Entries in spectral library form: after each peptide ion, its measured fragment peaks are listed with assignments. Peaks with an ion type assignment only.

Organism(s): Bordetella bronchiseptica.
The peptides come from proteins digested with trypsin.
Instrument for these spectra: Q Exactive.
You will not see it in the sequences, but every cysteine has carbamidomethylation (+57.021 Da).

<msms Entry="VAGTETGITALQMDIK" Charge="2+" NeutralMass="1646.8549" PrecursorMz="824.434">
<mz>919.493 129.102 171.113 143.118 147.113 260.197 1190.633 1089.597 818.442 102.055 130.086 228.134 311.171 506.266 747.405 101.071 634.325 270.107 301.186 1319.672 288.119 329.180 598.286 440.211 272.160</mz>
<y>100 97 97 73 62 60 50 49 49 46 41 38 35 34 30 29 28 25 23 21 21 19 18 17 16</y>
<ann>"y8" "y1-H2O" "b2" "a2" "y1" "y2" "y11" "y10" "y7" "imm E" "y1-NH3" "b3" "b4-H2O" "y4" "y6" "imm Q" "y5" "GTE-H2O internal" "a4" "y12" "GTE internal" "b4" "b7-H2O" "b5-H2O" "TGI internal"</ann>
</msms>
Confidence: near certain

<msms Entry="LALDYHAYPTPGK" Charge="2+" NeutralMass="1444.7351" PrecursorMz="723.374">
<mz>301.186 185.128 204.134 157.133 129.102 147.113 110.071 784.398 499.286 947.462 136.076 713.361 130.086 870.444 662.346 372.165 733.388 481.276 155.081 186.122 413.239 283.176 685.366 301.129 402.232 1148.534 487.192 300.155 756.405 201.124 416.159 209.104 919.465 199.107 1127.540 1033.501 229.118 171.112 392.181 1145.550 127.086 535.230 298.211</mz>
<y>100 34 29 28 23 22 21 19 16 16 12 11 10 9 9 9 9 8 8 8 8 7 7 6 6 6 6 6 5 5 5 5 5 4 4 4 4 3 3 3 3 3 3</y>
<ann>"y3" "b2" "y2" "a2" "y1-H2O" "y1" "imm H" "b7" "y5" "b8" "imm Y" "b6" "y1-NH3" "y8" "y6" "YHA internal" "y7" "y5-H2O" "PG internal" "y2-H2O" "b4" "y3-H2O" "a6" "YH internal" "y4" "y10" "DYHA internal" "ALD internal" "a7" "LD-CO internal" "DYH internal" "HA internal" "a8" "PT internal" "b10-H2O" "y9" "LD internal" "PT-CO internal" "LDY internal" "b10" "PG-CO internal" "YHAY internal" "b3"</ann>
</msms>
Confidence: near certain